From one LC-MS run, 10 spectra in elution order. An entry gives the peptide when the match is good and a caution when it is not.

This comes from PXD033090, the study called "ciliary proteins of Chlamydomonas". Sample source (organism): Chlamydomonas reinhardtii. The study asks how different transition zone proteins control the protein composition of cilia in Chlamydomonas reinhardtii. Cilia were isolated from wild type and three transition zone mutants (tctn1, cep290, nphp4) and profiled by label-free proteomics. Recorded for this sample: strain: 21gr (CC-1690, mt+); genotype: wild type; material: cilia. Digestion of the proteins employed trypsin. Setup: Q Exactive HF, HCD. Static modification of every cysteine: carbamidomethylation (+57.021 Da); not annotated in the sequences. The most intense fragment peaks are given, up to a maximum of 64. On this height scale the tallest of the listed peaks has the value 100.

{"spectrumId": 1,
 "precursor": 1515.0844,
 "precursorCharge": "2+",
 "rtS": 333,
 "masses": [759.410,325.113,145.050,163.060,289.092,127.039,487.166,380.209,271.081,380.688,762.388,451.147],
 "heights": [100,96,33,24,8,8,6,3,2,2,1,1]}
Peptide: none found

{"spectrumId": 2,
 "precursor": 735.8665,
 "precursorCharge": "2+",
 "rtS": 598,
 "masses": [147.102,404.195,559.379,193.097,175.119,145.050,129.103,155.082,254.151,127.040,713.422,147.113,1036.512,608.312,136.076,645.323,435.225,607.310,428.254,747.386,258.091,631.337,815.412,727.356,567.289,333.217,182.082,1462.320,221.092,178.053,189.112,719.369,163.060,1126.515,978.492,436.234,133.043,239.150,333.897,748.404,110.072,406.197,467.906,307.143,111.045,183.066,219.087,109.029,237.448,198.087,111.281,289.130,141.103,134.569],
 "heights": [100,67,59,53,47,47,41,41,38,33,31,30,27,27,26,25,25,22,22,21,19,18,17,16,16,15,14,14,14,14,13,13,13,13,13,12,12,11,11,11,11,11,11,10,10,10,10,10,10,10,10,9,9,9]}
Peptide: not identified

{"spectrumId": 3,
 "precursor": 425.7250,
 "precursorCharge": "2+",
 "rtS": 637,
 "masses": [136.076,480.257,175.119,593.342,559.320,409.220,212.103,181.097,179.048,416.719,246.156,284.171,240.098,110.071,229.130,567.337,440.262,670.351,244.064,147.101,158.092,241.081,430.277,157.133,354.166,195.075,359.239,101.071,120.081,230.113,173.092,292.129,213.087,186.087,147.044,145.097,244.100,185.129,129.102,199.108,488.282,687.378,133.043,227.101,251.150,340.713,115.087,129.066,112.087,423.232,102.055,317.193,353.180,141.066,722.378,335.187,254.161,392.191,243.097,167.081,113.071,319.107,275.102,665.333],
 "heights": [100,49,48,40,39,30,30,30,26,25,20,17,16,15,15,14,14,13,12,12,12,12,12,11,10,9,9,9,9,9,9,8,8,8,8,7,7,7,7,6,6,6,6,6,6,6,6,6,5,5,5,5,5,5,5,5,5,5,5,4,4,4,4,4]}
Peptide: QELAYAR, probability 98%
Modified residues: none; Precursor mass error: +1.2 ppm; Backbone bonds with an ion: 6 of 6
Assignments: 136.076 is imm(Y); 480.257 is y4; 175.119 is y1; 593.342 is y5; 409.220 is y3; 416.719 is precursor-H2O++; 246.156 is y2; 240.098 is b2-H2O; 229.130 is y2-NH3; 158.092 is y1-NH3; 241.081 is b2-NH3; 157.133 is internal-LA-CO; 354.166 is b3-NH3; 101.071 is a1; 230.113 is a2; 185.129 is internal-LA; 112.087 is imm(R-NH3); 102.055 is imm(E); 353.180 is b3-H2O; 722.378 is y6; 392.191 is y3-NH3

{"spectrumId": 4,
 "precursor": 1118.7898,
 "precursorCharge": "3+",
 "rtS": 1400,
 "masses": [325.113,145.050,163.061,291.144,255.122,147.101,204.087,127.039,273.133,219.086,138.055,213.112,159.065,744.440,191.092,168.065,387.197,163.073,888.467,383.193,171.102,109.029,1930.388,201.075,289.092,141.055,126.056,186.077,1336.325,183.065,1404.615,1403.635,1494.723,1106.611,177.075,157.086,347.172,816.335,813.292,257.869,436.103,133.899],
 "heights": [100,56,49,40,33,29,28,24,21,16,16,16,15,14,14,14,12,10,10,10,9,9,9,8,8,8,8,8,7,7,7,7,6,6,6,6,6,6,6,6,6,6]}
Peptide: unidentified

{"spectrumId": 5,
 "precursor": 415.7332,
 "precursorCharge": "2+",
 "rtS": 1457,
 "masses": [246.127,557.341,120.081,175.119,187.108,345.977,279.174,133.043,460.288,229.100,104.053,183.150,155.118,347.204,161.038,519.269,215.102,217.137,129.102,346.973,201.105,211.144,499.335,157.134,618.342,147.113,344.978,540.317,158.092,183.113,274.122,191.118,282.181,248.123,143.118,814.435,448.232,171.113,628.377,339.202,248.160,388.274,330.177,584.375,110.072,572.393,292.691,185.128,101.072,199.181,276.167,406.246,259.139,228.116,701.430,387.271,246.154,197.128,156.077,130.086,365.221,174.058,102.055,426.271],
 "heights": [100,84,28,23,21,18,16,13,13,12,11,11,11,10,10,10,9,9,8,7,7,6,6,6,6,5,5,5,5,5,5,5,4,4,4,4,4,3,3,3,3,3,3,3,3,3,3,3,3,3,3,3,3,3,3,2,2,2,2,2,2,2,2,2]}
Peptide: CLPLATR, probability 90%
Modified residues: only the fixed ones; Precursor mass error: +4.6 ppm; Backbone bonds with an ion: 5 of 6
Assignments: 246.127 is a2; 557.341 is y5; 175.119 is y1; 279.174 is y5++; 133.043 is a1; 460.288 is y4; 183.150 is internal-LP-CO; 347.204 is y3; 211.144 is internal-LP; 157.134 is internal-LA-CO; 540.317 is y5-NH3; 158.092 is y1-NH3; 274.122 is b2; 282.181 is internal-PLA; 330.177 is y3-NH3; 185.128 is internal-LA; 276.167 is y2; 259.139 is y2-NH3

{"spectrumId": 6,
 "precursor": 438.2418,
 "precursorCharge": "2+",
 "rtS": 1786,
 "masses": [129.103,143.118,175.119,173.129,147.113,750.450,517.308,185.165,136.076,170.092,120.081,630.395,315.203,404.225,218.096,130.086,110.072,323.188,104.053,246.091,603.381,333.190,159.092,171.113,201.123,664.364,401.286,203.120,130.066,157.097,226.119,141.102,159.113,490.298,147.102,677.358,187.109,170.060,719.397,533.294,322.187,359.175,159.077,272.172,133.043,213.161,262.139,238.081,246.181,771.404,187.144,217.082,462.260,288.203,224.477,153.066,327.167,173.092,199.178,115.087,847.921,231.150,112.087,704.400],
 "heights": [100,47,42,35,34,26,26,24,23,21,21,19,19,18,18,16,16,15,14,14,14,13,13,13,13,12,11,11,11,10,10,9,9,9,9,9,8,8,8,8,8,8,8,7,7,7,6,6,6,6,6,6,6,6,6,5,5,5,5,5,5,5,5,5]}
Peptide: NMLLAASR, probability 85%; or something unlisted, probability 15%
Modified residues: none; Precursor mass error: -0.5 ppm; Backbone bonds with an ion: 5 of 7
Assignments: 175.119 is y1; 517.308 is y5; 630.395 is y6; 404.225 is y4; 218.096 is a2; 104.053 is imm(M); 246.091 is b2; 333.190 is y3; 359.175 is b3; 112.087 is imm(R-NH3)

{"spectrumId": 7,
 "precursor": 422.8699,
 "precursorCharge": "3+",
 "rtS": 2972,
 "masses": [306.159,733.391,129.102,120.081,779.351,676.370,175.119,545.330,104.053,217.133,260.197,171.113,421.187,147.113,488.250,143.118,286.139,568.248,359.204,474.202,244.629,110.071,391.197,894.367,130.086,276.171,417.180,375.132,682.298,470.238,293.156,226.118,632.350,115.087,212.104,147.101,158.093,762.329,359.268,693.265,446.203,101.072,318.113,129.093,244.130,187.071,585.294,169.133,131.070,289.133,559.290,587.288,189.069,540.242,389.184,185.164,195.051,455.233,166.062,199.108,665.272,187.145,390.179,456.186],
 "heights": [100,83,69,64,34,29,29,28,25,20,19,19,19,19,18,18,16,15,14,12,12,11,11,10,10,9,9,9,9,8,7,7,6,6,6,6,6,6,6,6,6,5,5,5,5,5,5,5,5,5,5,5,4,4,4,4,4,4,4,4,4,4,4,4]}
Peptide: PFKDPNFDMR, probability 90%
Modified residues: none; Precursor mass error: +1.2 ppm; Backbone bonds with an ion: 5 of 9
Assignments: 306.159 is y2; 120.081 is imm(F); 779.351 is y6; 175.119 is y1; 104.053 is imm(M); 217.133 is a2; 421.187 is y3; 488.250 is b4; 474.202 is internal-DPNF; 244.629 is b4++; 391.197 is internal-FKD; 276.171 is internal-FK; 682.298 is y5; 470.238 is b4-H2O; 293.156 is b5++; 212.104 is internal-PN; 158.093 is y1-NH3; 762.329 is y6-NH3; 244.130 is internal-KD; 289.133 is y2-NH3; 665.272 is y5-NH3; 390.179 is y6++
Likely interfering peptide: LGMGEVIK, charge 2, m/z 423.74; its peaks: 147.113 is y1; 171.113 is b2; 260.197 is y2; 359.268 is y3; 545.330 is y5; 587.288 is b6; 676.370 is y6; 733.391 is y7

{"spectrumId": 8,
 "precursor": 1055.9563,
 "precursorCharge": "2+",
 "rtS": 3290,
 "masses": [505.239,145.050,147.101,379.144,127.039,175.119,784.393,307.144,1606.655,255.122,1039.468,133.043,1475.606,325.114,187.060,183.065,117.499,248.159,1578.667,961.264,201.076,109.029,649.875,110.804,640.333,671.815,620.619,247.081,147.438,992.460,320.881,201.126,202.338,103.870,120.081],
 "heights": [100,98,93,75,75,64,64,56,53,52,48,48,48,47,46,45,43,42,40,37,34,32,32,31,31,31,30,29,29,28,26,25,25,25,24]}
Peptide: no reliable match

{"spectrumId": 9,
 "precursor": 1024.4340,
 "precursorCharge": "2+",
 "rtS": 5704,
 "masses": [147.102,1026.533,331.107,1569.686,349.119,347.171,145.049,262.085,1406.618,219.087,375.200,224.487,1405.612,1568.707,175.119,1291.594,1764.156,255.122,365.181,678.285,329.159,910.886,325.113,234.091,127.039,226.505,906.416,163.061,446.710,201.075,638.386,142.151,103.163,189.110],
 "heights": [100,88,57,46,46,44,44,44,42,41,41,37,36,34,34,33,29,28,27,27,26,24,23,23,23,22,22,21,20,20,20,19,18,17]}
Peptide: unidentified

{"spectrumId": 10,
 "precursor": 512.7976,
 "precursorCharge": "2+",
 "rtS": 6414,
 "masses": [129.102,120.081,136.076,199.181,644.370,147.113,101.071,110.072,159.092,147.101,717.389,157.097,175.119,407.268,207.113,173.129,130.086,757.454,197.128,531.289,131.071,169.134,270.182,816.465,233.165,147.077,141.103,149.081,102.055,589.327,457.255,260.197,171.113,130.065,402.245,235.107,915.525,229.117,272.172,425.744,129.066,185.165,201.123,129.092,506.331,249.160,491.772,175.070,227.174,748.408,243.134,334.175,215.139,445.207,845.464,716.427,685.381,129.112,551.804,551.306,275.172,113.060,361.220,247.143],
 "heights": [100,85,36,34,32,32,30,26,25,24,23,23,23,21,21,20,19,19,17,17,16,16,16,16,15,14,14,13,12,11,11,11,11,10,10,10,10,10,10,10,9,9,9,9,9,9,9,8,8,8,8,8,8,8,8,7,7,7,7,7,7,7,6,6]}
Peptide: GVQSFVFLK, probability 75%; or something unlisted, probability 25%
Assignments: 129.102 is a2; 120.081 is imm(F); 147.113 is y1; 101.071 is imm(Q); 157.097 is b2; 407.268 is y3; 130.086 is y1-NH3; 260.197 is y2; 425.744 is y7-H2O++; 506.331 is y4; 334.175 is internal-SFV